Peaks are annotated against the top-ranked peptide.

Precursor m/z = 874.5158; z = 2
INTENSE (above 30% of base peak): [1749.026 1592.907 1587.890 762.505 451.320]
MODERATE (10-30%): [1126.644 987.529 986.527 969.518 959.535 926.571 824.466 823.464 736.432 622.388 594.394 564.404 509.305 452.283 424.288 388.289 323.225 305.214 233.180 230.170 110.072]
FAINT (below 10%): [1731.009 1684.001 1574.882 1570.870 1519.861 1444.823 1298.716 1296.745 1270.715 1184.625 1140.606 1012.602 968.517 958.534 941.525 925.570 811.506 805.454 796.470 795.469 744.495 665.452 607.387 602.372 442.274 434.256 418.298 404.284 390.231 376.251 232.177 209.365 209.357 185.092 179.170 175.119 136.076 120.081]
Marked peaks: imm F 120.08; imm Y 136.08; tag ion 305.21; a1 424.29; y1 451.32; b1 452.28; b2 509.31; y2 564.40; a3 594.39; b3 622.39; y3 665.45; b4 736.43; y4-H2O 744.50; y4 762.51; a5 795.47; b5-H2O 805.45; b5 823.46; y5 925.57; a6 958.53; b6-H2O 968.52; b6 986.53; y6 1012.60; y7 1126.64; b8 1184.63; y9 1296.75
Proposed sequence: (tmtpro)-FGINSYPTLK(tmtpro), very high
Modifications: a TMTpro tag on the N-terminus and a TMTpro tag on K10 | Elemental formula: C70[13C]14H132N14[15N]4O21 | Precursor error: +0.3 ppm | Explained intensity: 50% | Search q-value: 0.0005 | Source protein: Sulfhydryl oxidase (QSOX1, A0A9F2WFE3)

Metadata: The specimen is from Python bivittatus. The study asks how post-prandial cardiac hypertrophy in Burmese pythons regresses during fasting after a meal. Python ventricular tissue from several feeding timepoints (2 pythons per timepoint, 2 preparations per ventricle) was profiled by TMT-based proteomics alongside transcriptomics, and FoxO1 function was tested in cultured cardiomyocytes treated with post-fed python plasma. Conditions of this sample: material: heart ventricle tissue; mixed: pooled feeding timepoints (TMT multiplex). Proteins were digested with trypsin. Spectra from Q Exactive HF-X. Fragments with a clear isotope pattern were recalculated as singly charged ions.